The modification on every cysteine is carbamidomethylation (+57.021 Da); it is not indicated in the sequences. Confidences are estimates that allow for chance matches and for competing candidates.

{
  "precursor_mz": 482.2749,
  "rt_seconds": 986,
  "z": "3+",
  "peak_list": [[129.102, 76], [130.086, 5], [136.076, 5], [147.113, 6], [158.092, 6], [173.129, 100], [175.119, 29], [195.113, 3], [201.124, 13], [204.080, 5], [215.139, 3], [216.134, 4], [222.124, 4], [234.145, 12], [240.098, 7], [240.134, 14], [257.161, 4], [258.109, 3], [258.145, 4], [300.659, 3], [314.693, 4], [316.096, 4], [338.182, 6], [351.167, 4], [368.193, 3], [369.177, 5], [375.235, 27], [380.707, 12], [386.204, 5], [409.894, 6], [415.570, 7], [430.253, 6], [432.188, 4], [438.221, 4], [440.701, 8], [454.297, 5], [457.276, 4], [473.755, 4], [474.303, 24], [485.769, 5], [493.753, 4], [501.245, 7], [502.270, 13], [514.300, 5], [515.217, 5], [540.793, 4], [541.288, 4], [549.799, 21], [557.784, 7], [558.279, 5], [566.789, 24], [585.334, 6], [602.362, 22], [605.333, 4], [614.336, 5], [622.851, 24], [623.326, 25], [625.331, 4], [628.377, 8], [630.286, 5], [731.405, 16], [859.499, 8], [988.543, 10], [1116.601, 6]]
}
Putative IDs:
1. SLKQEKEQVSLR [near certain, 99%]
Mods: none | Precursor mass error: -1.2 ppm | Explained intensity: 55% | Bond coverage: 9 of 11 | Protein match: A-kinase anchor protein 9 (AKAP9, Q99996) | Observed mass: 1443.803 Da | Order not shown by the fragments: S1-L2, S10-L11
Interpreted peaks: 175.119 is y1 | 375.235 is y3 | 474.303 is y4 | 602.362 is y5 | 731.405 is y6 | 859.499 is y7 | 430.253 is y7++ | 988.543 is y8 | 1116.601 is y9 | 622.851 is y10++ | 415.570 is y10+++ | 201.124 is b2 | 457.276 is b4 | 158.092 is y1-NH3 | 585.334 is y5-NH3 | 485.769 is y8-H2O++ | 549.799 is y9-H2O++ | 614.336 is y10-NH3++ | 173.129 is a2 | 240.098 is int. QE-H2O | 240.134 is int. EK-H2O | 257.161 is int. KQ | 258.109 is int. QE | 258.145 is int. EK | 368.193 is int. KQE-H2O | 386.204 is int. KQE | 514.300 is int. KQEK

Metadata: The biological source of the sample is Homo sapiens. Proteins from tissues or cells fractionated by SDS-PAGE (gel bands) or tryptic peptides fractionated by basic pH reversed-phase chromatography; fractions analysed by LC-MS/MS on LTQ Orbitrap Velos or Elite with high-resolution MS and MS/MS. Sample details: clinical group: histologically normal; time: fetal; material: ovary; extract: basic reversed-phase peptide fractionation; method: basic reversed-phase fractionation, LTQ Orbitrap Elite; fraction: 22. The peptides result from digestion with trypsin. Fragmentation was done with HCD.